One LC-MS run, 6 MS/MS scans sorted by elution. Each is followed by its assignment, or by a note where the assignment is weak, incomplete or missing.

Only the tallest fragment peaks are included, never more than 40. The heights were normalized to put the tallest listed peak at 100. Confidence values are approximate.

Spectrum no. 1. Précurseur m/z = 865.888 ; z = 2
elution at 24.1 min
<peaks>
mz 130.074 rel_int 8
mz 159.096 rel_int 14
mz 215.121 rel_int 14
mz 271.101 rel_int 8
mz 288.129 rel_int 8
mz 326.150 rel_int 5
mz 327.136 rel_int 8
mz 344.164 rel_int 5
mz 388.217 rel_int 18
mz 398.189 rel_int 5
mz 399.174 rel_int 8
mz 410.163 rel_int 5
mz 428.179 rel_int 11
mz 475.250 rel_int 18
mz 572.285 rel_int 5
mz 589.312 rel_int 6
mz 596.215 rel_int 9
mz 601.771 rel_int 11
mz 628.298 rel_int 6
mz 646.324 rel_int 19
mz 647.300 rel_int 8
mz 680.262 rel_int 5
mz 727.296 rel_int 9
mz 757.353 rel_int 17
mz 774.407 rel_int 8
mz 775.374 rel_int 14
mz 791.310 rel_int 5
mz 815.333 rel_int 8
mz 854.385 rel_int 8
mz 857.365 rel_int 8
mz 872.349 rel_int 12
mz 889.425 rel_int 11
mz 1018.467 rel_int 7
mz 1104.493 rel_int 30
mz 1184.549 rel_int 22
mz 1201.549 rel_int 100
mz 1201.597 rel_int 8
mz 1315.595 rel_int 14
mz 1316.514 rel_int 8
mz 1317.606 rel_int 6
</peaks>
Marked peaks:
388.217,y4
475.250,y5 +S
646.324,y7 +GN
1104.493,y11
1201.549,y12 +P
1315.595,y13 +N
288.129,b2 +WT
628.298,y7-H2O
757.353,y8-NH3
398.189,b3-H2O
399.174,b3-NH3
857.365,parent-NH3++
428.179,internal-PSQD
Top hit: WTQNPSQDQGNSPSGK
Est. probability: 0.90
Formula: C71H107N23O28; Precursor neutral mass: 1729.761 Da

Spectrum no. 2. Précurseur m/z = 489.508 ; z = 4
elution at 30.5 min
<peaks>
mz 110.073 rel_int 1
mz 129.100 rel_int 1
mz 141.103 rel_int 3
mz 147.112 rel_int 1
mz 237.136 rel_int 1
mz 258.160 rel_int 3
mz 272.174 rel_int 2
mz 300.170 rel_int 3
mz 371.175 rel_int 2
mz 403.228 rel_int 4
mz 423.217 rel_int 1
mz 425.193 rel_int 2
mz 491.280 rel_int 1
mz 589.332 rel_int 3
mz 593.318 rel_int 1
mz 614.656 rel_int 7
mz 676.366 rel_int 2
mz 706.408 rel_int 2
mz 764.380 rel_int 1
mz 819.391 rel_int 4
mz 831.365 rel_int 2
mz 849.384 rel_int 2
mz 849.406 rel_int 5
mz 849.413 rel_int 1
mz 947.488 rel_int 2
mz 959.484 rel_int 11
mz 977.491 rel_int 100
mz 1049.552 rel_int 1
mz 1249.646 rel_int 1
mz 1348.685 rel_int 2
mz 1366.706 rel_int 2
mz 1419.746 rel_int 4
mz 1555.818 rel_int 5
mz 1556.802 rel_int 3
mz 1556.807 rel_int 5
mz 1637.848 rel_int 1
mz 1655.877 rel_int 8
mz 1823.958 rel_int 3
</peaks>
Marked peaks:
147.112,y1 +K
403.228,y4 +GAQ
589.332,y6 +VS
676.366,y7 +S
1249.646,y12
1419.746,y14 +GL
1556.802,y15 +H
1655.877,y16 +V
614.656,y17+++ +W
300.170,b2 +LW
593.318,b5 +VHG
706.408,b6 +L
1366.706,b12
1637.848,y16-H2O
1823.958,y17-H2O
1348.685,b12-H2O
272.174,a2
423.217,internal-WVH
110.073,imm. H
Top hit: LWVHGLSKEQTSVSGAQK
Est. probability: 0.90
Formula: C86H139N25O27; Precursor neutral mass: 1954.003 Da

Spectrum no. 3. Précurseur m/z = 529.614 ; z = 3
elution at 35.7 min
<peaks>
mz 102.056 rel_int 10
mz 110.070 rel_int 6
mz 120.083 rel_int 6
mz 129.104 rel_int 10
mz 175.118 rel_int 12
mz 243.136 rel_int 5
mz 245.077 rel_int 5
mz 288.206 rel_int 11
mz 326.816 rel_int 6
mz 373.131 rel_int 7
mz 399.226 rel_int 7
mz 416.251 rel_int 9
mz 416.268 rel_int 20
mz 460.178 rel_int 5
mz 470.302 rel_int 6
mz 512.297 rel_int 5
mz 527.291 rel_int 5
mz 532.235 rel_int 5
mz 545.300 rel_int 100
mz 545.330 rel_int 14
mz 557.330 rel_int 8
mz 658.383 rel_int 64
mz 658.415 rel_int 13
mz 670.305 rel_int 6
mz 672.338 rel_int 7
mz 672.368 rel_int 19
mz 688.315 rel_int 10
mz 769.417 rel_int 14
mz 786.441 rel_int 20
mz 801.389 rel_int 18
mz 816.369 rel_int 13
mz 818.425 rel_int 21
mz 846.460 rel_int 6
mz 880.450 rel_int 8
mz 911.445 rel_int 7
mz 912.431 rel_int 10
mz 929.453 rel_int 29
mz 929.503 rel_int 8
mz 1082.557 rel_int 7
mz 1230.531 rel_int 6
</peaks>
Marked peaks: none
Top hit: unknown
Precursor neutral mass: 1585.820 Da

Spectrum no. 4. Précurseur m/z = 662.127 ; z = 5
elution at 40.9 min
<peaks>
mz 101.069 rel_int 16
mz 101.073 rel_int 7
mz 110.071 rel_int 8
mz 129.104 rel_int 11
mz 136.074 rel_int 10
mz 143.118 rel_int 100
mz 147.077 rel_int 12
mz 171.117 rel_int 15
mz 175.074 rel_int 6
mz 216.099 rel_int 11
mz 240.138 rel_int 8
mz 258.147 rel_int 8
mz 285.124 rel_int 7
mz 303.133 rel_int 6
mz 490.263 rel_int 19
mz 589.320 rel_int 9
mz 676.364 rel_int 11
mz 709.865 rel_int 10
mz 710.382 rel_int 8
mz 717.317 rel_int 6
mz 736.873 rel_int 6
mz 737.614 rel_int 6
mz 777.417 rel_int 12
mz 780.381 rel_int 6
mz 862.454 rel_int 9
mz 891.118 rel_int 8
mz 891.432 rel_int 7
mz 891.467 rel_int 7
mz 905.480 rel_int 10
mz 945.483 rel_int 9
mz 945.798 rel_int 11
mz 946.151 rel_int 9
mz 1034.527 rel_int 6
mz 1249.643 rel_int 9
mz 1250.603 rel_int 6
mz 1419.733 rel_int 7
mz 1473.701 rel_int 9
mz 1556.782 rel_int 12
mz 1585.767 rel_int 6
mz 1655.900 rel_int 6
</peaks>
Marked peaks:
490.263,y5
589.320,y6 +V
676.364,y7 +S
777.417,y8 +T
905.480,y9 +Q
1034.527,y10 +E
1249.643,y12 +SK
1419.733,y14 +GL
710.382,y14++
1556.782,y15 +H
1655.900,y16 +V
891.118,y24+++
945.483,y25+++ +Y
171.117,b2 +GI
258.147,b3 +S
129.104,y1-H2O
240.138,b3-H2O
143.118,a2
216.099,internal-SQ
303.133,internal-SSQ
110.071,imm. H
136.074,imm. Y
Top hit: GISSQYSNTEERLWVHGLSKEQTSVSGAQK
Est. probability: 0.90
Formula: C141H224N42O50; Precursor neutral mass: 3305.599 Da

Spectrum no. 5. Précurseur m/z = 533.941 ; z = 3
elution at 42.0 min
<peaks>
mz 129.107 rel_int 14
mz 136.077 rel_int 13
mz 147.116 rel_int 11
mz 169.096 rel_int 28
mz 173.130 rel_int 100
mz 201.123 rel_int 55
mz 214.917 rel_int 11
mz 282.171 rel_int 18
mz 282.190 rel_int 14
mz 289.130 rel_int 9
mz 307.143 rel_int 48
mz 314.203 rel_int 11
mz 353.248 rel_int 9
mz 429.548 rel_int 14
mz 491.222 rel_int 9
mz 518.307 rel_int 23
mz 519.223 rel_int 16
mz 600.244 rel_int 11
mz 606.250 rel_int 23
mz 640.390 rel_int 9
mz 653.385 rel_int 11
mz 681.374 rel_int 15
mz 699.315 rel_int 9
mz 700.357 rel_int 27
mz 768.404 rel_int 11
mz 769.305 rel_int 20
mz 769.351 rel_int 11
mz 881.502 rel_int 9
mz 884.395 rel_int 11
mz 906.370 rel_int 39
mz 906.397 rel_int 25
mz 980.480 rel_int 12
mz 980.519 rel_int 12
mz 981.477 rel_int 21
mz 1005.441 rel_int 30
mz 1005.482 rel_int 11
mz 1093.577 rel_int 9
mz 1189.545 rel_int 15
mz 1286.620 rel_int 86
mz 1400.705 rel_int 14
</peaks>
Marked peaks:
307.143,y2 +C[Carbamidomethyl]K
519.223,y4 +PD
606.250,y5 +S
769.305,y6 +Y
906.370,y7 +H
1005.441,y8 +V
1189.545,y10 +AI
1286.620,y11 +P
700.357,y12++ +I
201.123,b2 +SI
314.203,b3 +I
289.130,y2-H2O
173.130,a2
169.096,internal-PA
518.307,internal-PAIVH
136.077,imm. Y
Top hit: SIIPAIVHYSPDC[Carbamidomethyl]K
Est. probability: 0.99
Formula: C72H114N18O21S; Precursor neutral mass: 1598.801 Da

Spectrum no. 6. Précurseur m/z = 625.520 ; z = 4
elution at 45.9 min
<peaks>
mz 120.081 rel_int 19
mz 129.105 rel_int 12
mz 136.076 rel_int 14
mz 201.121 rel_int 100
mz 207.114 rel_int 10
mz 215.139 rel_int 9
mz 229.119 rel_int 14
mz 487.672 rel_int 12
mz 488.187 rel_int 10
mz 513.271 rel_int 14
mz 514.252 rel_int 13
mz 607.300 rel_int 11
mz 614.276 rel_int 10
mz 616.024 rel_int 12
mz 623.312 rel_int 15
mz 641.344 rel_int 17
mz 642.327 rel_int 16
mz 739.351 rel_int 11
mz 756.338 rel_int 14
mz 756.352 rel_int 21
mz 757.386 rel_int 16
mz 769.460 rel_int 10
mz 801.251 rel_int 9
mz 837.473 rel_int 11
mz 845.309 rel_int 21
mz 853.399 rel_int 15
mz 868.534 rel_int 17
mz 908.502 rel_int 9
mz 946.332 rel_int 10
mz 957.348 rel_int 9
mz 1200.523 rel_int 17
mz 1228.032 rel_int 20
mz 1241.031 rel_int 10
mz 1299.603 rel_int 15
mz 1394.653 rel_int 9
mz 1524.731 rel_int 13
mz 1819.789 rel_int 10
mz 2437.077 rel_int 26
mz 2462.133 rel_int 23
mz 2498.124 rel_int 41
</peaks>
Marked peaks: none
Top hit: unassigned
Precursor neutral mass: 2498.051 Da

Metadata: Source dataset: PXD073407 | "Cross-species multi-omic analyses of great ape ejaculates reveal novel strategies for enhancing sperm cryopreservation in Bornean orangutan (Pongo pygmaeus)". Organisms in this study: Pan troglodytes and Pongo pygmaeus. Sample details: material: seminal plasma. Cleavage enzyme: trypsin. The data come from Orbitrap Fusion.